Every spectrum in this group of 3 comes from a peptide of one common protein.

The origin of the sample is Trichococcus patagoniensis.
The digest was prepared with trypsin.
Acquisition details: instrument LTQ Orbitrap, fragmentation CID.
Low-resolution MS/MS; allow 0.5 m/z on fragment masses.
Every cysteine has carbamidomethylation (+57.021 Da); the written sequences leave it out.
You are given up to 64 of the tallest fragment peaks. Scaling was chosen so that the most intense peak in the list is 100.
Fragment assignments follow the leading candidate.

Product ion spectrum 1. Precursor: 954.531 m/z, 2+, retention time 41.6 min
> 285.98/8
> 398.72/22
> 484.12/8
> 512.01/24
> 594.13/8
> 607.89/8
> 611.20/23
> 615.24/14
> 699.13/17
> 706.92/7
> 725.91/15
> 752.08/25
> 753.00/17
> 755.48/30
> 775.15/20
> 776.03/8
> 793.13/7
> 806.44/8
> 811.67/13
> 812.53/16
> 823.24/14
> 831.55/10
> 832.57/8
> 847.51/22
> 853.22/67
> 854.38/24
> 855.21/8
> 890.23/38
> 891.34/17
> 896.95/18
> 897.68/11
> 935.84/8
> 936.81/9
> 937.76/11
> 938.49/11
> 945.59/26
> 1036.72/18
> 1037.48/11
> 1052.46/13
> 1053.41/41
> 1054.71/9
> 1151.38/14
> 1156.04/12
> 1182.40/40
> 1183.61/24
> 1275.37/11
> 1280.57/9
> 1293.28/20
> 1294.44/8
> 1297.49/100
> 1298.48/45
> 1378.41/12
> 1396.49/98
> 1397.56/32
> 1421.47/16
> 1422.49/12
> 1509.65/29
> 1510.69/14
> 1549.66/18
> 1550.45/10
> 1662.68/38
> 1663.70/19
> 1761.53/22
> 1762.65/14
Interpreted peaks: y5 at 615.24, y6 +H at 752.08, y7 +T at 853.22, y9 +TV at 1053.41, y10 +E at 1182.40, y11 +D at 1297.49, y12 +V at 1396.49, y13 +L at 1509.65, y13(2+) at 755.48, y14(2+) +L at 811.67, y15(2+) +A at 847.51, y16(2+) +V at 896.95, b3 +DVA at 285.98, b5 +LL at 512.01, b6 +V at 611.20, b12 at 1293.28, b13 +Q at 1421.47, b14 +Q at 1549.66, b14(2+) at 775.15, b15 +I at 1662.68, b16 +V at 1761.53, y12-H2O at 1378.41, b12-H2O at 1275.37, a5 at 484.12, precursor-H2O(2+) at 945.59, y7 13C at 854.38, b12 13C at 1294.44, y11 13C at 1298.48, y12 13C at 1397.56, b13 13C at 1422.49, y13 13C at 1510.69, b15 13C at 1663.70, b16 13C at 1762.65
Sequences that fit:
#1 DVALLVDETVTHQQIVK (firm, 99%)

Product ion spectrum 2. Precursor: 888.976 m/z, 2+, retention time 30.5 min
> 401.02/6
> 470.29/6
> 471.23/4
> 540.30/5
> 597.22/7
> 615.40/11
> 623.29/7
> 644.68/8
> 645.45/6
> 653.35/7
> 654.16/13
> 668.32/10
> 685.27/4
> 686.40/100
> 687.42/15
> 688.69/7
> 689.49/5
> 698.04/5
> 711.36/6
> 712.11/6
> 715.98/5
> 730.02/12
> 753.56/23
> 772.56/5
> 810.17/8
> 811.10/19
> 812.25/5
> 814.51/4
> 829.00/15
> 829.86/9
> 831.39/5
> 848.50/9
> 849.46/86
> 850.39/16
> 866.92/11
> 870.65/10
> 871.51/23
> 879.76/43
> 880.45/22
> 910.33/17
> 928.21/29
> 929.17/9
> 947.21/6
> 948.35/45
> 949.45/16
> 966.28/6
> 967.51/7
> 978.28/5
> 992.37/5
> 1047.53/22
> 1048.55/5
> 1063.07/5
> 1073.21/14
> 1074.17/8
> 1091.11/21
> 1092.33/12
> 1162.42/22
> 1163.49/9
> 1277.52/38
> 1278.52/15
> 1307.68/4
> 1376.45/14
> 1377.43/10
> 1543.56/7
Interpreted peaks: y7 at 686.40, y8 +Y at 849.46, y9 +V at 948.35, y10 +V at 1047.53, y11 +D at 1162.42, y12 +D at 1277.52, y13 +V at 1376.45, y13(2+) at 688.69, y14(2+) +E at 753.56, b4 at 401.02, b7 +VDD at 730.02, b8 +V at 829.00, b9 +V at 928.21, b10 +Y at 1091.11, b15 at 1543.56, y7-H2O at 668.32, y8-H2O at 831.39, b6-H2O at 597.22, b7-H2O at 712.11, b8-H2O at 811.10, b9-H2O at 910.33, b10-H2O at 1073.21, precursor-H2O(2+) at 879.76, y7 13C at 687.42, b8-H2O 13C at 812.25, b8 13C at 829.86, y8 13C at 850.39, b9 13C at 929.17, y9 13C at 949.45, y10 13C at 1048.55, b10-H2O 13C at 1074.17, y11 13C at 1163.49, y12 13C at 1278.52, y13 13C at 1377.43
Sequences that fit:
#1 TGIEVDDVVYPGKGLSK (firm, 99%)

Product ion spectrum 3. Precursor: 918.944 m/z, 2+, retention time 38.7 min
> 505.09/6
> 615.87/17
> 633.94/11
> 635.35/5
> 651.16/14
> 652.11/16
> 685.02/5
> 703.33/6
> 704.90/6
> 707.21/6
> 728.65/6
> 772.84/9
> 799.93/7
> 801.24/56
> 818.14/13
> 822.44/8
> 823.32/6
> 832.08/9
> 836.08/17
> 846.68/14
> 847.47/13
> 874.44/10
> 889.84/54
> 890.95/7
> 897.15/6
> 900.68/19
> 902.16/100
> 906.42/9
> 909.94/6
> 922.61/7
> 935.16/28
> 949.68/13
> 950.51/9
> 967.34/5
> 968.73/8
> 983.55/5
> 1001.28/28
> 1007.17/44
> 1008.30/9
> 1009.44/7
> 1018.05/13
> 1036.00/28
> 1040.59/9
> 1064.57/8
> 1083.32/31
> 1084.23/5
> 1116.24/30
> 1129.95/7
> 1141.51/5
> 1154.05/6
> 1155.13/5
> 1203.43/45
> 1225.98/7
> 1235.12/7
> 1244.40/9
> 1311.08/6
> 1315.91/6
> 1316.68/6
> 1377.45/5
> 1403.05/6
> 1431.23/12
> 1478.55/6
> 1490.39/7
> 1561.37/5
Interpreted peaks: y7 at 801.24, y8 +T at 902.16, y9 +V at 1001.28, y10 +D at 1116.24, y11 +S at 1203.43, y13 +DL at 1431.23, y14(2+) +L at 772.84, b5 at 633.94, b7 +SD at 836.08, b8 +V at 935.16, b9 +T at 1036.00, b12 +PDE at 1377.45, b13 +L at 1490.39, b14 +A at 1561.37, b5-H2O at 615.87, b7-H2O at 818.14
Sequences that fit:
#1 EYLDLSDVTPDELAEK (firm, 99%)

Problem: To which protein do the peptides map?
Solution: Phenylalanine--tRNA ligase beta subunit (pheT, A0A2T5IKM8).

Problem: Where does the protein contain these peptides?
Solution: EYLDLSDVTPDELAEK (10-25), TGIEVDDVVYPGKGLSK (29-45), DVALLVDETVTHQQIVK (719-735).

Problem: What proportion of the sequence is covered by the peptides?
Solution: 50/804 residues (6%).